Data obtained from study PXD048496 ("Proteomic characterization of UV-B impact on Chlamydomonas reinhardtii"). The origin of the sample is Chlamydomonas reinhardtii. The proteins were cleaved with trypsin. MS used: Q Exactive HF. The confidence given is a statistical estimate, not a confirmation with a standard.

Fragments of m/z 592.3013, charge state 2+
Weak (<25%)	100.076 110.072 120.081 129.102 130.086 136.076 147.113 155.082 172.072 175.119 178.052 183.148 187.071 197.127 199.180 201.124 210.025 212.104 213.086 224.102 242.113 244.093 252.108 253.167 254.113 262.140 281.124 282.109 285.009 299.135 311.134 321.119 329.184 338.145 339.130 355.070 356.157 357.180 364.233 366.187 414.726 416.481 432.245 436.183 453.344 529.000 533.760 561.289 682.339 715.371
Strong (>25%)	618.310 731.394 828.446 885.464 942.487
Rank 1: [+27.9949]-VNGGPLGEGLDK 80%
Measured neutral mass: 1182.588 Da
Ion assignments: 147.113 = y1, 262.140 = y2, 432.245 = y4, 561.289 = y5, 618.310 = y6, 731.394 = y7, 828.446 = y8, 414.726 = y8++, 885.464 = y9, 942.487 = y10, 242.113 = b2, 299.135 = b3, 356.157 = b4, 129.102 = y1-H2O, 130.086 = y1-NH3, 224.102 = b2-H2O, 281.124 = b3-H2O, 282.109 = b3-NH3, 338.145 = b4-H2O, 339.130 = b4-NH3, 436.183 = b5-NH3, 100.076 = a1, 155.082 = internal GP, 172.072 = internal NG, 187.071 = internal GE, 212.104 = internal GGP, 244.093 = internal GEG, 357.180 = internal LGEG